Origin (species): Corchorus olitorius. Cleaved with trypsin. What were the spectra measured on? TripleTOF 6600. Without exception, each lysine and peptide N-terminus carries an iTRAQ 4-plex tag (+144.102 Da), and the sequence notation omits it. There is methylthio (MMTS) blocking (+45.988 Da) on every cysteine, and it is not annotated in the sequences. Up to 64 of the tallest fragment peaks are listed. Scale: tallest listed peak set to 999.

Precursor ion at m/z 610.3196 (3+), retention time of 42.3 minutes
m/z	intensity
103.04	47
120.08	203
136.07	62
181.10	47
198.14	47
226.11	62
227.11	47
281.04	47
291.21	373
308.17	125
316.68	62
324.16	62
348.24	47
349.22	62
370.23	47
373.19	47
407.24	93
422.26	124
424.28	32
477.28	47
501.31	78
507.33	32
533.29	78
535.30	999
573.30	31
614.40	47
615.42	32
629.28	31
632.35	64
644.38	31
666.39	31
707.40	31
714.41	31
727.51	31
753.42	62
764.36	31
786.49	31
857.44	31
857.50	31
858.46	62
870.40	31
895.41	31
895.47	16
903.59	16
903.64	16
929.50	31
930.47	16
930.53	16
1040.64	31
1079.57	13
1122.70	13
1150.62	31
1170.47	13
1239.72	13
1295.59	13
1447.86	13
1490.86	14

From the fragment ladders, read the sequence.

The precursor ion at m/z 610.3196 carries charge 3+, so its neutral mass is 1827.937 Da.

From a start of water plus a proton (19.018), the y ions read from the C-terminal end:
y1 291.21: +272.19 = K(+144.10)
y2 422.26: +131.05 = M
y4 666.39: +244.13 = a mass that would fit F + P, or L/I + M
y5 753.42: +87.03 = S
From the end of the y ladder to the whole peptide (MH+): 1075.52 = a gap, left open

The b series goes from the N-terminus, and its starting value is a proton (1.007):
b1 308.17: +307.16 = Y with the terminal +144.10
b2 407.24: +99.07 = V
b3 535.30: +128.06 = Q
b4 632.35: +97.05 = P
b6 858.46: +226.11 = a mass that would fit E + P
b7 929.50: +71.04 = A

Between the cleavages of b 929.50 and y 753.42, by the precursor mass: 147.03 = F

These steps get as far as YVQP[226.11]AFS[244.13]MK, leaving the gaps open.

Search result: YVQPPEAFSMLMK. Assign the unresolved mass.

The gap of 226.11 is PE, calculated 226.095.
The gap of 244.13 is ML, calculated 244.125.
Calculated mass 1827.951 Da; observed 1827.937 Da.

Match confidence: 0.99
Fragment ions:
- b3, 535.30
- y1, 291.21
- immonium F, 120.08
- b1, 308.17
- y2, 422.26
- b2, 407.24
- b4, 632.35
- b6, 858.46
- immonium Y, 136.07
- int. PPE, 324.16
- y5, 753.42
- y4, 666.39
- b7, 929.50